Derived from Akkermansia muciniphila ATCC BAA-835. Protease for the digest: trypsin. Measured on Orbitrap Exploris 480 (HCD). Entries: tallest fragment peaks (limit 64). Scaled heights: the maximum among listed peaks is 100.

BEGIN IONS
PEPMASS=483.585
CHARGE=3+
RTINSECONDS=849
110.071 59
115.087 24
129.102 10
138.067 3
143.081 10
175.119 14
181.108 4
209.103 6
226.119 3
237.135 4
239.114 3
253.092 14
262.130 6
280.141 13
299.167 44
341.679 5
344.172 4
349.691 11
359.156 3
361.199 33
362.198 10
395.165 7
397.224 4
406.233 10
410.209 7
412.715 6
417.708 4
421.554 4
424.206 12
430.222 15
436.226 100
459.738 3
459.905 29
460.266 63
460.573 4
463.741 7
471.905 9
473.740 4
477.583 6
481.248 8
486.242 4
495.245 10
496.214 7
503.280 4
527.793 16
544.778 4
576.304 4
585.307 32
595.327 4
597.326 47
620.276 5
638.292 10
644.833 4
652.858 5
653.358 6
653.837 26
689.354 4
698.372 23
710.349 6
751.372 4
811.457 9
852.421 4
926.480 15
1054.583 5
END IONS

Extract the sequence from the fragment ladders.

A neutral mass of 1447.733 Da follows from the precursor at m/z 483.585 with charge 3+.

Series: y; read from: C-terminus; start: water plus a proton (19.018):
y1 175.119: +156.101 = R
y2 361.199: +186.080 = W
y3 460.266: +99.067 = V
y4 597.326: +137.060 = H
y5 698.372: +101.046 = T
y6 811.457: +113.085 = L/I
y7 926.480: +115.023 = D
y8 1054.583: +128.103 = K
From the final y ion to the full peptide (MH+): 394.16 = a gap that this step does not resolve

b series, reading in from the N-terminus, initial value a proton (1.007):
b2 143.081: +142.074 = tentatively A + A
b3 280.141: +137.060 = H
b4 395.165: +115.024 = D
b6 638.292: +243.127 = a gap that could be D + K, or R + S
b7 751.372: +113.080 = L/I
b8 852.421: +101.049 = T

The steps fix <gap 142.074>HDKDLTHVWR, where a mass stands for residues that they leave open. Read L as L or I.

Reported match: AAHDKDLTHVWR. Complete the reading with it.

The gap of 142.074 is AA, calculated 142.074.
The whole peptide comes to 1447.732 Da, against 1447.733 measured.

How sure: 0.99
Interpreted peaks:
y1	175.119
y2	361.199
y3	460.266
y4	597.326
y4(2+)	299.167
y5	698.372
y5(2+)	349.691
y6	811.457
y6(2+)	406.233
y7	926.480
y7(2+)	463.741
y8	1054.583
y8(2+)	527.793
y9(2+)	585.307
y10(2+)	653.837
y10(3+)	436.226
y11(2+)	689.354
y11(3+)	459.905
b2	143.081
b3	280.141
b4	395.165
b6	638.292
b7	751.372
b8	852.421
b9(2+)	495.245
b10(2+)	544.778
y2-NH3	344.172
y6-H2O(2+)	397.224
y9-H2O(2+)	576.304
y10-H2O(2+)	644.833
b6-H2O	620.276
b8-H2O(2+)	417.708
b9-H2O(2+)	486.242
a2	115.087
precursor-H2O(3+)	477.583
int(AH-CO)	181.108
int(AH)	209.103
int(HV)	237.135
int(TH)	239.114
int(HD)	253.092
int(DKD)	359.156
int(HDKD)	496.214
Imm-H	110.071